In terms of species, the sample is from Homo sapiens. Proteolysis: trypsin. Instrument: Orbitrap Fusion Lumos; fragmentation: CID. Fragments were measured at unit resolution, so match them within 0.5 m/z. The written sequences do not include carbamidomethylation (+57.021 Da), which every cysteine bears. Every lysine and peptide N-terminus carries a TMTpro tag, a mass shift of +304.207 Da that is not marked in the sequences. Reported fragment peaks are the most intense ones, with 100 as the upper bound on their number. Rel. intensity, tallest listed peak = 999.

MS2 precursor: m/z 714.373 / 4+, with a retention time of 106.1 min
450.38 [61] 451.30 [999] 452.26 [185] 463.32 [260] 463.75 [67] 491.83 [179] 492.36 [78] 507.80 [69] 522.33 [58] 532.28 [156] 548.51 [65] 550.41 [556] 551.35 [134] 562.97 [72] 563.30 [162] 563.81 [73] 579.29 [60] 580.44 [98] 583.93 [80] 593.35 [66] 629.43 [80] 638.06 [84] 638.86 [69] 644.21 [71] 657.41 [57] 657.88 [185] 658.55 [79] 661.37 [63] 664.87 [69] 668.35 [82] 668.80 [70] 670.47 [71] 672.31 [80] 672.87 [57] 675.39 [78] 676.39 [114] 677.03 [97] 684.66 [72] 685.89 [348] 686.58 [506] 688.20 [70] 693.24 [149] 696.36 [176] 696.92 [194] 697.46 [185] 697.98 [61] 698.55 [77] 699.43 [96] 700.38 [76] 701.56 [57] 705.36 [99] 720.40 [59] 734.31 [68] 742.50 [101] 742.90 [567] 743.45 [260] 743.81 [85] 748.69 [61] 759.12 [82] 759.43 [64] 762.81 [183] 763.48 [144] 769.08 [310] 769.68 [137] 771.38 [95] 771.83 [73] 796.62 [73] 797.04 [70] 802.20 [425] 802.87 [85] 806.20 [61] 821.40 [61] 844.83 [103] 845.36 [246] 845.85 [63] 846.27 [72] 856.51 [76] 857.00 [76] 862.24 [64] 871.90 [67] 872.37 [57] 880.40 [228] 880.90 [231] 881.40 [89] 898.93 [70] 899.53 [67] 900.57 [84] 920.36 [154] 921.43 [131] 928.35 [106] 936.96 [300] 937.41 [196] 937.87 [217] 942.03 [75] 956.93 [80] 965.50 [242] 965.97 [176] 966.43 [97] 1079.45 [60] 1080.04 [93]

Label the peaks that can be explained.
451.30 is y1, 550.41 is y2, 697.46 is y3, 685.89 is y10^2, 742.50 is y11^2, 771.38 is b11^2, 844.83 is b12^2, 880.40 is b13^2, 936.96 is b14^2, 965.50 is b15^2 or y6-17, 551.35 is y2 13C

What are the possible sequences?
1. FCVSDTENNLGFALGPMFVK - 99%

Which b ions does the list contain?
b11, b12, b13 and b14.

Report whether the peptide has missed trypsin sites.
Count: 0.

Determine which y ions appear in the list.
y1, y2, y3, y10 and y11.